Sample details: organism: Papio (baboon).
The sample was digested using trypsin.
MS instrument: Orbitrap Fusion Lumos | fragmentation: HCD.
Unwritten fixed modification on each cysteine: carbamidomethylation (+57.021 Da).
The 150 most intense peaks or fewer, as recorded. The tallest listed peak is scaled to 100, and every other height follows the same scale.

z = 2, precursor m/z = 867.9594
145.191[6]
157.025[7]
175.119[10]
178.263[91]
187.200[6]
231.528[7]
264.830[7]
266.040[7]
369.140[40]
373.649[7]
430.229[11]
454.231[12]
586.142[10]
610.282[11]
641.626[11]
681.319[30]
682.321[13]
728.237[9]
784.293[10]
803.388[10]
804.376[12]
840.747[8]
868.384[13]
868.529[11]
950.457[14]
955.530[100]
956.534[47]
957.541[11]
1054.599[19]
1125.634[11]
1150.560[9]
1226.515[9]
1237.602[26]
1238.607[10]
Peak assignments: 175.12 -> y1 +R, 955.53 -> y9, 1054.60 -> y10 +V, 1125.63 -> y11 +A, 369.14 -> b3 +(pyro)-QEQ, 610.28 -> b5 +IQ, 681.32 -> b6 +A, 682.32 -> b6 isotope, 956.53 -> y9 isotope, 957.54 -> y9 2nd isotope
ID: (pyro)-QEQIQAVPLANSQAVR
Assignment confidence: good
Molecular formula: C74H123N23O25; Monoisotopic mass: 1733.9060 Da; Precursor mass error: -1.0 ppm; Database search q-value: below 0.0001; Precursor neutral mass: 1733.904 Da
Probable co-eluting peptide: LGNTISSLFGGGTTPDAK (2+), giving 430.23 -> y4, 803.39 -> y9, 950.46 -> y10, 1237.60 -> y13